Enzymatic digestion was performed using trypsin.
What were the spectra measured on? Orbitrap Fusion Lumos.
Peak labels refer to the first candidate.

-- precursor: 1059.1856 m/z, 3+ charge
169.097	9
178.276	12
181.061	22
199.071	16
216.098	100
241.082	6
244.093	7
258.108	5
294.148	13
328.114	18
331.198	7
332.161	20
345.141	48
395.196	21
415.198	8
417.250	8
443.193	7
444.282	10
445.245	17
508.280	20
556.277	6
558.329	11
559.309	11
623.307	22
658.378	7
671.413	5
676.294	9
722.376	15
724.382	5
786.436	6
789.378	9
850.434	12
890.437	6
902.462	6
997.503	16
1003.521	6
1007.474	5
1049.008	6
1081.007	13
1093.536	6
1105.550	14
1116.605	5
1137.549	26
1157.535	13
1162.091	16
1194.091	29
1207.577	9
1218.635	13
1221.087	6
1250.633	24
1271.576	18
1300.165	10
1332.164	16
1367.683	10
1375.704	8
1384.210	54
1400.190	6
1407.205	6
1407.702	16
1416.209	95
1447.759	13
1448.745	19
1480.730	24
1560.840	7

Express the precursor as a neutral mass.
3174.535 Da, i.e. (m/z − 1.00728) × 3.

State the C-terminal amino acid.
Lysine, K.

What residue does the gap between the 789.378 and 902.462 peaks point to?
The gap equals 113.084 and corresponds to leucine or isoleucine (L/I), which has a residue mass of 113.084.

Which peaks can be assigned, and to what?
ion	m/z
y2+	294.148
y3+	395.196
y4+	508.280
y5+	623.307
y6+	722.376
y7+	850.434
y8+	997.503
y9+	1157.535
y10+	1271.576
y16++	1007.474
y17++	1081.007
y18++	1137.549
y19++	1194.091
y20++	1250.633
y21++	1332.164
y22++	1367.683
y23++	1416.209
y24++	1480.730
b2+	216.098
b3+	345.141
b6+	676.294
b7+	789.378
b8+	902.462
b12+	1447.759
b12++	724.382
y3-CH4SO+	331.198
y4-CH4SO+	444.282
y5-CH4SO+	559.309
y6-CH4SO+	658.378
y7-CH4SO+	786.436
y9-CH4SO+	1093.536
y10-CH4SO+	1207.577
y17-CH4SO++	1049.008
y18-CH4SO++	1105.550
y19-CH4SO++	1162.091
y20-CH4SO++	1218.635
y21-CH4SO++	1300.165
y23-CH4SO++	1384.210
y23-H2O++	1407.205
y23-NH3++	1407.702
b2-NH3+	199.071
b3-NH3+	328.114
internal-PA	169.097
internal-EN	244.093
internal-QE	258.108
internal-PAY	332.161
internal-PAYL	445.245
internal-PAYLI	558.329
internal-PAYLII	671.413

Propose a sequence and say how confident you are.
#1 SQEPAYLIIFRENTELNC[+57.0215]FQVDLTM[+15.9949]K	almost certain, 99%

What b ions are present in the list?
b2, b3, b6, b7, b8 and b12.

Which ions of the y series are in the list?
y2, y3, y4, y5, y6, y7, y8, y9, y10, y16, y17, y18, y19, y20, y21, y22, y23 and y24.

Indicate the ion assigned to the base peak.
The annotation at m/z 216.098 is b2+, which stands for the first 2 residues (SQ), charge 1+.